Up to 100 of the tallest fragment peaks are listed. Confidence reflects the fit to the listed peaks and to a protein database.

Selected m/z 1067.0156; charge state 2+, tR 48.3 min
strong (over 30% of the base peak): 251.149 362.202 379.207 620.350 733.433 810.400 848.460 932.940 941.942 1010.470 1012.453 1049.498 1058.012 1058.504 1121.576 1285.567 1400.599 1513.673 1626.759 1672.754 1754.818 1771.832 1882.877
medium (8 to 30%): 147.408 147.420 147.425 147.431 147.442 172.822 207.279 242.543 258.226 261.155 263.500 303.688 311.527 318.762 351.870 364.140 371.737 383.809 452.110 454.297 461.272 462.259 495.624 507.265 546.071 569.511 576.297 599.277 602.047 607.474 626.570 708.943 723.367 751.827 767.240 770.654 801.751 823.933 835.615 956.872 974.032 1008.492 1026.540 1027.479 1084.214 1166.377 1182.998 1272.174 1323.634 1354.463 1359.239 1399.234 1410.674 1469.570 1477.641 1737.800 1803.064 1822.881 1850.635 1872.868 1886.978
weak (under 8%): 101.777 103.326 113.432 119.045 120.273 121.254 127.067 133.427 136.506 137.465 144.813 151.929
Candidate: LHQQLLDC[Carbamidomethyl]LSDSFDVTNK
Probability: 99%
Elemental formula: C91H145N25O32S; Backbone bonds with an ion: 15 of 17; Precursor neutral mass: 2132.017 Da; Residues the ladder does not order: S10-D11, N17-K18
Interpreted peaks:
251.149 b_2
261.155 y_2
362.202 y_3
379.207 b_3
461.272 y_4
507.265 b_4
576.297 y_5
620.350 b_5
723.367 y_6
733.433 b_6
810.400 y_7
848.460 b_7
932.940 y_16-H2O++
941.942 y_16++
1008.492 b_8
1010.470 y_17++
1012.453 y_9
1058.012 precursor-H2O++
1058.504 precursor-NH3++
1121.576 b_9
1285.567 y_11
1323.634 b_11
1400.599 y_12
1410.674 b_12
1513.673 y_13
1626.759 y_14
1672.754 b_14
1737.800 y_15-NH3
1754.818 y_15
1771.832 b_15
1872.868 b_16
1882.877 y_16

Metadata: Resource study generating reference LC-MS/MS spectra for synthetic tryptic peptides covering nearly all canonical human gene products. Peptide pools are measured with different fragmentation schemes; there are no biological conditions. Conditions of this sample: run type: standard. The spectra were recorded with HCD fragmentation. These are synthetic peptides, not a digest.